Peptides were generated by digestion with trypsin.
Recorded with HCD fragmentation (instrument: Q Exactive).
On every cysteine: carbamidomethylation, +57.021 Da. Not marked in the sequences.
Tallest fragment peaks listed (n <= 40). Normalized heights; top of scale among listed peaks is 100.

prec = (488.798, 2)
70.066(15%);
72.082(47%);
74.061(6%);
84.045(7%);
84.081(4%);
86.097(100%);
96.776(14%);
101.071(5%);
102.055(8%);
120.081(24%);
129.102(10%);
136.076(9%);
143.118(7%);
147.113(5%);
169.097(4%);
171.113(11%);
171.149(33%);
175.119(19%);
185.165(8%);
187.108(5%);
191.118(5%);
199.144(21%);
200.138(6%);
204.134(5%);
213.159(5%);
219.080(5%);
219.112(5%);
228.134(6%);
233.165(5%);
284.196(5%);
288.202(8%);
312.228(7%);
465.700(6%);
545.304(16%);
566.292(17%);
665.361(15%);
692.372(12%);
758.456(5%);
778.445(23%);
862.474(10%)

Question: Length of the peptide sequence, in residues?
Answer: Number of residues: 8.

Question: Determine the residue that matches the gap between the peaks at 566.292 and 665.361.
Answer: A gap of 99.069 fits valine (V), residue mass 99.068.

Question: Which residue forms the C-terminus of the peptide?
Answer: Arginine, written R.

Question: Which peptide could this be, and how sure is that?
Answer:
* VVLVYIDR (confidence 90%)

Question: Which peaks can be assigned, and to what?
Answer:
| m/z | ion |
|---|---|
| 86.097 | immonium L/I |
| 72.082 | immonium V |
| 171.149 | a2 |
| 778.445 | y6 |
| 199.144 | b2 |
| 175.119 | y1 |
| 566.292 | y4 |
| 665.361 | y5 |
| 136.076 | immonium Y |
| 185.165 | int VL-CO |
| 312.228 | b3 |
| 213.159 | int VL |

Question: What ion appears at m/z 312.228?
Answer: m/z 312.228 represents b3, namely the first 3 residues (VVL), charge 1+.

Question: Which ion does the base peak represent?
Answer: m/z 86.097, ion immonium L/I, the immonium ion of leucine or isoleucine.